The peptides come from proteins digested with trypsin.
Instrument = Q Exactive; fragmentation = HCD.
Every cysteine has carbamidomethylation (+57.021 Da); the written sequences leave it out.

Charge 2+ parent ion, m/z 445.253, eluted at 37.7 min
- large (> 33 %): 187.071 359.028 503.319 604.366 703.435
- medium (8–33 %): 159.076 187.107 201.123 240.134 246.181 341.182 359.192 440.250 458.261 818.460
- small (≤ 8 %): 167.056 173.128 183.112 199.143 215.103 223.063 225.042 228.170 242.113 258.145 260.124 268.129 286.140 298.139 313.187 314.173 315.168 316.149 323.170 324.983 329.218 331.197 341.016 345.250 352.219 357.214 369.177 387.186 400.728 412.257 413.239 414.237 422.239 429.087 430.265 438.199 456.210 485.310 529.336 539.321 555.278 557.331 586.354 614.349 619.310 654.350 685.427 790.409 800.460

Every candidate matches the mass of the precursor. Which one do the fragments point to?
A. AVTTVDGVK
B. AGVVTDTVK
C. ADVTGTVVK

C: ADVTGTVVK.

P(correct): 99%
Explained peaks:
mz,ion
159.076,a2+
173.128,internal VT-CO
183.112,internal VT-H2O
187.071,b2+
187.107,internal DV-CO
199.143,internal VV
201.123,internal VT
215.103,internal DV
228.170,y2-H2O+
242.113,internal TGT-H2O
246.181,y2+
258.145,a3+
260.124,internal TGT
268.129,b3-H2O+
286.140,b3+
298.139,internal DVT-H2O
316.149,internal DVT
345.250,y3+
352.219,y7++
357.214,internal GTVV
359.192,a4+
369.177,b4-H2O+
387.186,b4+
400.728,y8-H2O++
485.310,y5-H2O+
503.319,y5+
586.354,y6-H2O+
604.366,y6+
685.427,y7-H2O+
703.435,y7+
818.460,y8+